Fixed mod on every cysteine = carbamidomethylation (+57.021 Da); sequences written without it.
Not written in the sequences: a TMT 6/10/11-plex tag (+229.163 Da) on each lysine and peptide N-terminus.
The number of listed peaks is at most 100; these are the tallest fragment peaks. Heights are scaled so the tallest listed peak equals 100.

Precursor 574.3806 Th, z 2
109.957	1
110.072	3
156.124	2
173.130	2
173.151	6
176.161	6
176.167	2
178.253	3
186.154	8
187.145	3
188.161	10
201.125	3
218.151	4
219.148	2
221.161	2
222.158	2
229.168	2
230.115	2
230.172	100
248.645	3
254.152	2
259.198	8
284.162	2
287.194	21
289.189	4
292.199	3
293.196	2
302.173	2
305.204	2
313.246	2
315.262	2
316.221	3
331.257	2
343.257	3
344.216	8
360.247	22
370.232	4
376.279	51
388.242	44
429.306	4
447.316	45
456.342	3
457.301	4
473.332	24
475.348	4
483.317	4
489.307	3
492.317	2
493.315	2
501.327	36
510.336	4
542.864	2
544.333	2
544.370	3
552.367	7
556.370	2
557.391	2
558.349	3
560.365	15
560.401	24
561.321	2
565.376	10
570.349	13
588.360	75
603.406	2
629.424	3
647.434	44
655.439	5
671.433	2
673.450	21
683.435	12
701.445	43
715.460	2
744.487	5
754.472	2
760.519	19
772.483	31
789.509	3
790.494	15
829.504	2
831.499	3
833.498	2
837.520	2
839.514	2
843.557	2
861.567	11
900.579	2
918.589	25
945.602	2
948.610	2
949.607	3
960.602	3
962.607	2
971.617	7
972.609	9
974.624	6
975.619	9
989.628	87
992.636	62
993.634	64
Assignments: 173.130 [LS-CO internal], 201.125 [LS internal], 230.172 [cleaved tag], 259.198 [a1], 284.162 [TLS-H2O internal], 287.194 [b1], 302.173 [TLS internal], 360.247 [a2], 370.232 [b2-H2O], 376.279 [y1], 388.242 [b2], 429.306 [y2-H2O], 447.316 [y2], 473.332 [a3], 483.317 [b3-H2O], 501.327 [b3], 560.365 [a4], 560.401 [y3], 565.376 [precursor-H2O(2+)], 570.349 [b4-H2O], 588.360 [b4], 629.424 [y4-H2O], 647.434 [y4], 673.450 [a5], 683.435 [b5-H2O], 701.445 [b5], 744.487 [a6], 754.472 [b6-H2O], 760.519 [y5], 772.483 [b6], 843.557 [y6-H2O], 861.567 [y6]
Best candidate: GTLSLAK
Chance of being right: 99%
Modifications: only the fixed ones
Monoisotopic mass: 1146.7378 Da
Precursor mass error: +7.7 ppm
Intensity explained: 61%
Bond coverage: 6 of 6
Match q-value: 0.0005
Taxon: Desulfitobacterium hafniense
Precursor neutral mass: 1146.747 Da
Residues the ladder does not order: none

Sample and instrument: Sample species: Desulfitobacterium hafniense DCB-2. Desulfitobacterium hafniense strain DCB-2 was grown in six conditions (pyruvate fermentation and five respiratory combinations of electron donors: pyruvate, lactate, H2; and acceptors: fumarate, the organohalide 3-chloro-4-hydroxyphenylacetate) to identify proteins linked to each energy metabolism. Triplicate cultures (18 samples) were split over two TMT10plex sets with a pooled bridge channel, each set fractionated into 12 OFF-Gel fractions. Protein cleavage by trypsin. How were the spectra acquired? On Orbitrap Fusion Lumos, using HCD.